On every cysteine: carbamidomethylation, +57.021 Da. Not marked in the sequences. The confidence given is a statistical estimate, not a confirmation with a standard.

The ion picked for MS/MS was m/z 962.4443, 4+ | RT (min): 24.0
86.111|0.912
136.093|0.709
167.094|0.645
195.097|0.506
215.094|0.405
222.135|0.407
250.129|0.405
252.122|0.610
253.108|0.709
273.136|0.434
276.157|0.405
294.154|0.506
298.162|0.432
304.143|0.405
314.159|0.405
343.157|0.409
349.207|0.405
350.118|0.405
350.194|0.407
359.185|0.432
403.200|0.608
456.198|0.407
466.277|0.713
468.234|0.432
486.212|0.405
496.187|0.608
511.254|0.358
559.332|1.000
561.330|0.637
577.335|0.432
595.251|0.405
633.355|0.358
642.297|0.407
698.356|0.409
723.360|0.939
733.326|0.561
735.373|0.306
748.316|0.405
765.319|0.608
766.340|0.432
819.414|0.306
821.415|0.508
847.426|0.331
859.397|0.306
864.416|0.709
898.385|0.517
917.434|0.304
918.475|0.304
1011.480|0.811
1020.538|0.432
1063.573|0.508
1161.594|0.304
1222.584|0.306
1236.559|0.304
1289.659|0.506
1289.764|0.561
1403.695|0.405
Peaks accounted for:
- 294.15: internal GVH
- 343.16: internal NEV
- 350.12: internal AMM(+15.99)
- 466.28: y3
- 511.25: y12 3+
- 723.36: y5
- 748.32: b7-NH3
- 765.32: b7
- 819.41: y6-NH3
- 847.43: b8-NH3
- 864.42: b8
- 1011.48: b9
- 1063.57: y8
- 1222.58: b21 2+
- 1289.66: y10
- 1403.70: y11
Call: IGVHDNEVFQTLYYEAMM(+15.99)TGQNPENLIEQYRK (0.50) or IGVHDNEVFQTLYYEAM(+15.99)MTGQNPENLIEQYRK (0.40)
Too few site-determining ions to place the modification firmly.
From protein: Trigger factor (tig, P56420)

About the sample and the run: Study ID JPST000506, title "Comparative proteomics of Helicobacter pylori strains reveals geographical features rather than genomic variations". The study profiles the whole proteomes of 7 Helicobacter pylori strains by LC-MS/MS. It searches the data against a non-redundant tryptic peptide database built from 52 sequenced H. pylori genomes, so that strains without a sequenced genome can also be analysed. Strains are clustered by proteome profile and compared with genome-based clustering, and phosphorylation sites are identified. Recorded for this sample: organism: Helicobacter pylori. The proteins were cleaved with trypsin.